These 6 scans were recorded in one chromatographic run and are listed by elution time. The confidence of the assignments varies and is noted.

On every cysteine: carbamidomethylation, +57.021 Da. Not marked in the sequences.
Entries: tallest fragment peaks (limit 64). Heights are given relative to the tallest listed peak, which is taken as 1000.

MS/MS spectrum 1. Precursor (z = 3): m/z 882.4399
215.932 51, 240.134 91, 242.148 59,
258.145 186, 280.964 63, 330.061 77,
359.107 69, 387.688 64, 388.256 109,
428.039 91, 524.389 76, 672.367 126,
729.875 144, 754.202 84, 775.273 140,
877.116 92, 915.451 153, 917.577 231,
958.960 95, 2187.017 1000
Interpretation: RQAAAYIRNEVANEENNQDALQK
Estimated confidence: tentative
Peak annotations: internal LQ = 242.148 | y2-NH3 = 258.145 | y3 = 388.256 | b12^2+ = 672.367 | b16^2+ = 915.451 | b19 = 2187.017

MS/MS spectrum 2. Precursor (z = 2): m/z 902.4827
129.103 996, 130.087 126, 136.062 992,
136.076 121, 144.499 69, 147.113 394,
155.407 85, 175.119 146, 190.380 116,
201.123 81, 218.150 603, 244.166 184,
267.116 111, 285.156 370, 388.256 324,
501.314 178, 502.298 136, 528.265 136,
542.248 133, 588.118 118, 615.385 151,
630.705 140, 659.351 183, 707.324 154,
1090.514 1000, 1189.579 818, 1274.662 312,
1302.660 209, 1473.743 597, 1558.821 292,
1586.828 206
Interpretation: GSSLASRASSGEVLNGLAK
Estimated confidence: good
Mods: none
Elemental formula: C74H130N24O28
Error: +1.2 ppm
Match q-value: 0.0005
Peak annotations: y1-H2O = 129.103 | y1-NH3 = 130.087 | y1 = 147.113 | y2-NH3 = 201.123 | y2 = 218.150 | internal LNG = 285.156 | y4 = 388.256 | y5 = 502.298 | y6 = 615.385 | b7 = 659.351 | b12 = 1090.514 | b13 = 1189.579 | b14 = 1302.660 | b16 = 1473.743 | a17 = 1558.821 | b17 = 1586.828

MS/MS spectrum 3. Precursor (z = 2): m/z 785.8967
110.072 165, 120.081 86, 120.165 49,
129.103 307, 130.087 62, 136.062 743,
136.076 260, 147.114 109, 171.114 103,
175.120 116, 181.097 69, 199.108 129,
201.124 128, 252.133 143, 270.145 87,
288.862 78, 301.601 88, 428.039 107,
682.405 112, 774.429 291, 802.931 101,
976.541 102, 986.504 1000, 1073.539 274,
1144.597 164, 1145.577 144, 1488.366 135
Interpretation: VEPTASPDAWVVSGR
Estimated confidence: good
Mods: none
Elemental formula: C69H107N19O23
Error: +0.1 ppm
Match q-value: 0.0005
Peak annotations: y1 = 175.120 | a2 = 201.124 | internal PTA-H2O = 252.133 | internal PTA = 270.145 | y7 = 774.429 | y9 = 986.504 | y10 = 1073.539 | y11 = 1144.597

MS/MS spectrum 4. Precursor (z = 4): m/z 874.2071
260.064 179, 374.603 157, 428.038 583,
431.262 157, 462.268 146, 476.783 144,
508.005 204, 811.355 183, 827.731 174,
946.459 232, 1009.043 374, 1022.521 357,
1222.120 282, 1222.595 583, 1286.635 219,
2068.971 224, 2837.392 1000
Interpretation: LNSGEVRMILSACRASIGQVGNEQHELINIGK
Estimated confidence: tentative
Peak annotations: y4 = 431.262 | y8^2+ = 462.268 | b26^3+ = 946.459 | b19^2+ = 1022.521 | b23^2+ = 1222.120 | b26 = 2837.392

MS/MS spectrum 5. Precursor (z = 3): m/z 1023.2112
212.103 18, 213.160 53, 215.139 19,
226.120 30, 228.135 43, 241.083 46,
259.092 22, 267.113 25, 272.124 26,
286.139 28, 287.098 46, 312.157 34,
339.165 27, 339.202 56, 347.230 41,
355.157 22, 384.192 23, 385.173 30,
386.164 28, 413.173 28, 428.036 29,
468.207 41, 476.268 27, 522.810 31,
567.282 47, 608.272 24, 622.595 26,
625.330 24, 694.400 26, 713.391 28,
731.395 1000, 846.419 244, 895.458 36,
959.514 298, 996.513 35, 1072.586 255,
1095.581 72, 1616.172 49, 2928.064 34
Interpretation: AATGTIQNGVTVIVDGINGDVIIDPSAETVK
Estimated confidence: tentative
Peak annotations: internal VI = 213.160 | internal TI = 215.139 | b3-H2O = 226.120 | internal IN = 228.135 | internal VDG = 272.124 | internal DGI = 286.139 | internal NGD = 287.098 | y3 = 347.230 | b5-H2O = 384.192 | internal PSAE = 385.173 | internal NGDV = 386.164 | y4 = 476.268 | b7-H2O = 625.330 | y7-H2O = 713.391 | y7 = 731.395 | y8 = 846.419 | b10-H2O = 895.458 | y9 = 959.514 | b11-H2O = 996.513 | y10 = 1072.586 | b12-H2O = 1095.581

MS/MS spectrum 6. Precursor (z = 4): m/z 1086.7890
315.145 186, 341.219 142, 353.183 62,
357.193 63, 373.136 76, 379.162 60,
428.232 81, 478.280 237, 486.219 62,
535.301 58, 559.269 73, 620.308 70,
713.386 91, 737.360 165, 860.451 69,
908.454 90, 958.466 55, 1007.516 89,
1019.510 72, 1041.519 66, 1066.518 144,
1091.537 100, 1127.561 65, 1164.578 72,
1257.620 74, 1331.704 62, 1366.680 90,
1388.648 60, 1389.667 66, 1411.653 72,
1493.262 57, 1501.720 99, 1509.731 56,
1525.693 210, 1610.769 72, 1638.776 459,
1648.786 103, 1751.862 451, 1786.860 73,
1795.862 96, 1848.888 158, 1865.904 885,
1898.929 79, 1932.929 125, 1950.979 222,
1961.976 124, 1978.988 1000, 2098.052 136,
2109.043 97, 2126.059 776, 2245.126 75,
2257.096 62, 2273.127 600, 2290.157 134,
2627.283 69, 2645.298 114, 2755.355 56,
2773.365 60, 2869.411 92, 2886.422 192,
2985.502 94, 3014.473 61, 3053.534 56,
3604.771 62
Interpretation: NIIHGSDSLESAEREINIFFKNEELVSYQQLMAGWIY
Estimated confidence: good
Mods: none
Elemental formula: C196H295N49O61S
Error: +1.4 ppm
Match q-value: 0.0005
Peak annotations: internal AGW = 315.145 | b3 = 341.219 | internal GWI = 357.193 | internal NEE = 373.136 | internal SYQ = 379.162 | internal AGWI = 428.232 | b4 = 478.280 | internal NEEL = 486.219 | b5 = 535.301 | b7 = 737.360 | b10 = 1066.518 | b30^3+ = 1164.578 | b26^2+ = 1493.262 | b14 = 1509.731 | b15 = 1638.776 | b16 = 1751.862 | b17-NH3 = 1848.888 | b17 = 1865.904 | b18-NH3 = 1961.976 | b18 = 1978.988 | a19 = 2098.052 | b19-NH3 = 2109.043 | b19 = 2126.059 | a20 = 2245.126 | b20 = 2273.127 | b23-NH3 = 2627.283 | b24-H2O = 2755.355 | b24 = 2773.365 | b25-NH3 = 2869.411 | b25 = 2886.422 | b26 = 2985.502

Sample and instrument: Recorded for this sample: organism: Bacillus sp. Protein cleavage by trypsin.